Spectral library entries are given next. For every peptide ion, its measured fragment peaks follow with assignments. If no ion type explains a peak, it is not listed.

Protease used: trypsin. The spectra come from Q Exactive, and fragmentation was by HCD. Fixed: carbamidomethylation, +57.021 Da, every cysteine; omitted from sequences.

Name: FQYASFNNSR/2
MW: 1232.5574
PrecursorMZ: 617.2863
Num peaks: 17
101.071 7 imm. Q
120.081 100 imm. F
136.076 14 imm. Y
175.119 14 y1
259.108 19 b2-NH3
276.134 58 b2
376.194 4 y3
439.198 10 b3
490.237 6 y4
534.748 7 y9-H2O^2
637.306 8 y5
724.336 33 y6
795.373 37 y7
940.435 4 y8-H2O
941.417 4 y8-NH3
958.437 83 y8
1069.461 6 y9-NH3
Match probability: 99%